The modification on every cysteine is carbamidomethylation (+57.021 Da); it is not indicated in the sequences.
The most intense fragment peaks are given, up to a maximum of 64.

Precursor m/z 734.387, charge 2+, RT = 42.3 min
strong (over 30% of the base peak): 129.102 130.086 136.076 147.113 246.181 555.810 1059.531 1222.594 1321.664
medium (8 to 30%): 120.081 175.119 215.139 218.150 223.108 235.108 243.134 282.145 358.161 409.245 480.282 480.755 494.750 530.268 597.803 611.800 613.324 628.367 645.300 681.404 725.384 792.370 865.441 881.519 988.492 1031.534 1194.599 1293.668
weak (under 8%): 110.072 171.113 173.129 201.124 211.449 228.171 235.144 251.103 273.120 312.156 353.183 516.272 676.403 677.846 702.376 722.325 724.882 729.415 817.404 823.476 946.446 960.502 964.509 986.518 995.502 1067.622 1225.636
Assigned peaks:
147.113: y1
246.181: y2
409.245: y3
480.282: y4
676.403: y6
823.476: y7
555.810: y9++
1225.636: y10
613.324: y10++
677.846: y11++
243.134: b2
358.161: b3
645.300: b5
792.370: b6
988.492: b8
494.750: b8++
1059.531: b9
530.268: b9++
1222.594: b10
611.800: b10++
1321.664: b11
129.102: y1-H2O
130.086: y1-NH3
228.171: y2-H2O
215.139: a2
960.502: a8
1031.534: a9
1194.599: a10
1293.668: a11
725.384: p-H2O++
171.113: int(VA)
235.108: int(AY)
120.081: imm. F
136.076: imm. Y
Top candidate: LEDMRFPVAYVK, firm, 99%
Molecular formula: C68H106N16O18S; Calculated monoisotopic mass: 1466.7592 Da; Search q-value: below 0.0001; Order not shown by the fragments: M4-R5, P7-V8

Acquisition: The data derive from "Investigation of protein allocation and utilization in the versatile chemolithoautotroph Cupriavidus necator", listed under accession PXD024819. Origin (species): Cupriavidus necator H16. Recorded for this sample: strain: H16 (DSM 428); genome: GCA_000009285.2; material: whole cells; setting: chemostat steady state; medium: minimal medium, ammonium limitation (fructose carbon source); dilution rate: 0.25 per hour. Protein cleavage by trypsin. Tandem mass spectra were obtained on Q Exactive HF by means of HCD fragmentation.